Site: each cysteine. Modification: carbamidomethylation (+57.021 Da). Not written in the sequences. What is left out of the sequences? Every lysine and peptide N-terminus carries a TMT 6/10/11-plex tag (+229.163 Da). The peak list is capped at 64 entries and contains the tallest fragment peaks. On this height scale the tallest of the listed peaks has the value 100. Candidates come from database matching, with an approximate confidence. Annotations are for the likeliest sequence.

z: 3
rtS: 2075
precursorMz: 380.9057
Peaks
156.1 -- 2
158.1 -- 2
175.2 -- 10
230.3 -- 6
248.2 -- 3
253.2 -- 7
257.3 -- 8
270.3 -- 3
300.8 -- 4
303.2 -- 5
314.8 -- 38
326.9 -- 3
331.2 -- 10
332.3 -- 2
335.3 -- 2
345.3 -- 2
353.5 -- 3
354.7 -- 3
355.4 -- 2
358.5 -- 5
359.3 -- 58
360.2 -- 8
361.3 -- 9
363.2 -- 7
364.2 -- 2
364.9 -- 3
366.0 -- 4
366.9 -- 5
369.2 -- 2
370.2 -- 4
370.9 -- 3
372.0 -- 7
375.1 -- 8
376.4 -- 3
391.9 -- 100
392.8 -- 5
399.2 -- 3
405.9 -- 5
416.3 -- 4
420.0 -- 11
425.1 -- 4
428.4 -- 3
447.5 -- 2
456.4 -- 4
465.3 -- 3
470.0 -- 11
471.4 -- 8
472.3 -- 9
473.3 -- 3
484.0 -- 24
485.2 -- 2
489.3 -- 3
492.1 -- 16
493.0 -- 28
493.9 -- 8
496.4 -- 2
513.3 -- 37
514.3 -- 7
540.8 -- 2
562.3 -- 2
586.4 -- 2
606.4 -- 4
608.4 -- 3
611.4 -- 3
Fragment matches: 175.2 -> y1 +R; 303.2 -> y2 +Q; 416.3 -> y3 +L; 513.3 -> y4 +P; 391.9 -> y6^2+ +IR; 359.3 -> b1 +E; 472.3 -> b2 +I; 314.8 -> b3^2+ +R; 420.0 -> b5^2+ +PL; 484.0 -> b6^2+ +Q; 611.4 -> b3-17; 331.2 -> a1; 375.1 -> precursor-18^3+; 360.2 -> b1 13C; 473.3 -> b2 13C; 514.3 -> y4 13C
Rank 1: EIRPLQR
Reliability: 99%
Modifications: only the fixed ones
Theoretical neutral mass: 1139.6978 Da
Bonds covered: 6 of 6
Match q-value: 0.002
Source protein: DmX-like protein 1 (Dmxl1, Q6PNC0)
Position in protein: 1980-1986
Taxon: Mus musculus
Precursor neutral mass: 1139.695 Da
Order not fixed by the main ion series: none

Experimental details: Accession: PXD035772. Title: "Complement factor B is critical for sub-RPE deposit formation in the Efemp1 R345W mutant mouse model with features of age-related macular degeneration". The sample under study is from Mus musculus. The digesting enzyme was trypsin. For these measurements the instrument was Orbitrap Fusion Lumos and fragmentation was done by CID. Low-resolution MS/MS; allow 0.5 m/z on fragment masses.